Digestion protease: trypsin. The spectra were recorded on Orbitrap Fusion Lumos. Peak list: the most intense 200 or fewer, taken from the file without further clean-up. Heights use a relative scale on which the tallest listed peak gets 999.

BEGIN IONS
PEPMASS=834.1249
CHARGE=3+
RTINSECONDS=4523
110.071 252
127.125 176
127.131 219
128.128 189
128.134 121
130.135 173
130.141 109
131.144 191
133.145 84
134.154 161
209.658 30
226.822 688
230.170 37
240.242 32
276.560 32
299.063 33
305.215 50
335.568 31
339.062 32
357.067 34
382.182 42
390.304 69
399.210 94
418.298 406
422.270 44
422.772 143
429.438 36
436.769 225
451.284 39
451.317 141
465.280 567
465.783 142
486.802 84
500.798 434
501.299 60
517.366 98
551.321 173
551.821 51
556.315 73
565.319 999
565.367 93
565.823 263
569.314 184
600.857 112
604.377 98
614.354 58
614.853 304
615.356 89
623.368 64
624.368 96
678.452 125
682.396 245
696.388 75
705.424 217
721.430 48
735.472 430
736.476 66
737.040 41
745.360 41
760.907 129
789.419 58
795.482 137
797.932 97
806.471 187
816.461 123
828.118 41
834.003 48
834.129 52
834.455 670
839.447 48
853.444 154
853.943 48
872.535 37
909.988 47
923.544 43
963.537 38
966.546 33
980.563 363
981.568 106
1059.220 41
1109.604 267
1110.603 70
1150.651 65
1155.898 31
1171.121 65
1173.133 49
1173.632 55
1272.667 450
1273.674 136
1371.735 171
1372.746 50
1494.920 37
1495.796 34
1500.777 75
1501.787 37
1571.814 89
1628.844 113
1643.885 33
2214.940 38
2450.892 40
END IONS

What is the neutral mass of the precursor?
2499.353 Da, where the mass equals 3 times (m/z − 1.00728).

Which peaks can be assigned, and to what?
m/z 110.071: immonium H
m/z 127.125: reporter ion
m/z 127.131: reporter ion
m/z 128.128: reporter ion
m/z 128.134: reporter ion
m/z 130.135: reporter ion
m/z 130.141: reporter ion
m/z 131.144: reporter ion
m/z 133.145: reporter ion
m/z 134.154: reporter ion
m/z 305.215: cleaved tag
m/z 382.182: y3-NH3
m/z 390.304: a1
m/z 399.210: y3
m/z 418.298: b1
m/z 436.769: b5 2+
m/z 465.280: b6 2+
m/z 465.783: b6 2+ isotope
m/z 500.798: b7 2+
m/z 501.299: b7 2+ isotope
m/z 556.315: b8-H2O 2+
m/z 565.319: b8 2+
m/z 565.367: b2
m/z 565.823: b8 2+ isotope
m/z 569.314: y5
m/z 614.853: b9 2+
m/z 615.356: b9 2+ isotope
m/z 678.452: b3
m/z 682.396: y6
m/z 696.388: b10 2+
m/z 735.472: b4
m/z 736.476: b4 isotope
m/z 760.907: b11 2+
m/z 789.419: b12 2+
m/z 795.482: y7
m/z 828.118: precursor-H2O 3+
m/z 834.129: precursor 3+
m/z 853.444: b13 2+
m/z 853.943: b13 2+ isotope
m/z 872.535: b5
m/z 909.988: b14 2+
m/z 923.544: y8
m/z 963.537: y9-NH3
m/z 980.563: y9
m/z 981.568: y9 isotope
m/z 1109.604: y10
m/z 1110.603: y10 isotope
m/z 1272.667: y11
m/z 1273.674: y11 isotope
m/z 1371.735: y12
m/z 1372.746: y12 isotope
m/z 1500.777: y13
m/z 1501.787: y13 isotope
m/z 1571.814: y14
m/z 1628.844: y15

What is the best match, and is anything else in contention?
(tmtpro)-LFLGHGAEVYEGQIIGIHSR (0.99)

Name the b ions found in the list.
b1, b2, b3, b4, b5, b6, b7, b8, b9, b10, b11, b12, b13 and b14.

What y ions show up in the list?
y3, y5, y6, y7, y8, y9, y10, y11, y12, y13, y14 and y15.